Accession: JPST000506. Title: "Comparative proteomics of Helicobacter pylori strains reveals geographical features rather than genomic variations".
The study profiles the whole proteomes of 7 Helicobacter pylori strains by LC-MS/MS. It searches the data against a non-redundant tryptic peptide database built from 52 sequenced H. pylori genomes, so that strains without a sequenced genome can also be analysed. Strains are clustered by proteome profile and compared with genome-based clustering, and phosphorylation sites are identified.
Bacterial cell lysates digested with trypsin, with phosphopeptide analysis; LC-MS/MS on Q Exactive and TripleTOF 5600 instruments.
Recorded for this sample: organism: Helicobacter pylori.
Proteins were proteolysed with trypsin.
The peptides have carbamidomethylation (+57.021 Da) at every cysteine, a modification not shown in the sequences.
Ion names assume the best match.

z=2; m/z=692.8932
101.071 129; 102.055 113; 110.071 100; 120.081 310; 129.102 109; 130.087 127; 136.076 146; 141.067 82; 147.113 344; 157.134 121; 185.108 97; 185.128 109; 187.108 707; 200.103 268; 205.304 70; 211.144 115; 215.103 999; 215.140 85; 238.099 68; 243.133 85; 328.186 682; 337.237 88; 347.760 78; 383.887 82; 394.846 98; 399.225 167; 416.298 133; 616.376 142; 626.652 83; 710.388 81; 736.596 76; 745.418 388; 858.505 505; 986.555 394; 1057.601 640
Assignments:
101.071: Q immonium
102.055: E immonium
129.102: y1-H2O
130.087: y1-NH3
147.113: y1
157.134: internal LA-CO
185.128: internal LA
187.108: a2
200.103: internal AQ
215.103: b2
215.140: internal LE-CO
243.133: internal LE
328.186: b3
399.225: b4
416.298: y3
616.376: y5
745.418: y6
858.505: y7
986.555: y8
1057.601: y9
Best match: DVLAQLEAELRK
Confidence: 0.99
Alternatives: n/a
Modifications: none
Theoretical neutral mass: 1383.7722 Da
Share of listed intensity explained: 80%
Cleavages seen: 8 of 11
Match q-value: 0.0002
Residues whose order the peaks leave open: D1-V2, A8-E9, L10-R11